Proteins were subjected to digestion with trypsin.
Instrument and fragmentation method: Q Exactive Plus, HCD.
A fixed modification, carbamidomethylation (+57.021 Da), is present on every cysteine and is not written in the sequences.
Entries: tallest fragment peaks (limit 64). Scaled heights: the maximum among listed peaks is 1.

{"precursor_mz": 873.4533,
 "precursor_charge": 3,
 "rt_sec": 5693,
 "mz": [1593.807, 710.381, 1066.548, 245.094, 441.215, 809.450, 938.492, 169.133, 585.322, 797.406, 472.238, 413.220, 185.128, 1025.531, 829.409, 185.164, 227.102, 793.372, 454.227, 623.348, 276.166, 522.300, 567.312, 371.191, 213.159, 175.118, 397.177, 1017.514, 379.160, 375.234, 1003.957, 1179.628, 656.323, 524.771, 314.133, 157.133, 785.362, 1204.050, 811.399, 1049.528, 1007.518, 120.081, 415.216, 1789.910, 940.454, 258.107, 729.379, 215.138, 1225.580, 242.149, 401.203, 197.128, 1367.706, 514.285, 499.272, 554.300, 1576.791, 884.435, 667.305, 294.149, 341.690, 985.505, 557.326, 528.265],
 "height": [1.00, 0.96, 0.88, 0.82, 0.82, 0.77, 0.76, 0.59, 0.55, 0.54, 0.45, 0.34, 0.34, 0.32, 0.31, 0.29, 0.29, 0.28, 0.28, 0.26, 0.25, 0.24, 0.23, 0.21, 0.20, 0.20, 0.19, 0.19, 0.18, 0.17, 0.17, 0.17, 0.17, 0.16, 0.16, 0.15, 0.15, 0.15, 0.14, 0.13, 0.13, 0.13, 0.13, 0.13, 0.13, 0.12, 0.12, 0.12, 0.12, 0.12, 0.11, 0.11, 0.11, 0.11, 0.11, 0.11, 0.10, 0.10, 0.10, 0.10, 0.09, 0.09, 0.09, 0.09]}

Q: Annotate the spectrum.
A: y_1 (175.118) | y_2 (276.166) | y_3 (375.234) | y_4 (522.300) | y_5 (623.348) | y_6 (710.381) | y_7 (809.450) | y_8 (938.492) | y_9 (1066.548) | y_10 (1179.628) | y_12 (1367.706) | y_14 (1593.807) | y_14++ (797.406) | y_18++ (1017.514) | b_2 (185.128) | b_4 (371.191) | b_5 (472.238) | b_6 (585.322) | b_8 (829.409) | b_10 (1025.531) | y_9-NH3 (1049.528) | y_9-H2O++ (524.771) | y_14-NH3 (1576.791) | y_18-CH4SO++ (985.505) | b_5-H2O (454.227) | b_6-H2O (567.312) | b_8-H2O (811.399) | b_10-H2O (1007.518) | a_2 (157.133) | a_6 (557.326) | internal PV-CO (169.133) | internal PV (197.128) | internal TL (215.138) | internal PE (227.102) | internal LQ (242.149) | internal PM(+15.99) (245.094) | internal QE (258.107) | internal PES (314.133) | internal ADTL (401.203) | internal PM(+15.99)PV (441.215) | internal PESTL (528.265) | internal PESTLQ (656.323) | internal PM(+15.99)PVPE (667.305) | F immonium (120.081)

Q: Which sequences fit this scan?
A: IAADTLPM(+15.99)PVPESTLQEVSTFVTR (almost certain)

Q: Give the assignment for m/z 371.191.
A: Assignment for m/z 371.191: b_4, i.e. the first 4 residues (IAAD), charge 1+.

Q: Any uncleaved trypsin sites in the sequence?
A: The peptide contains none.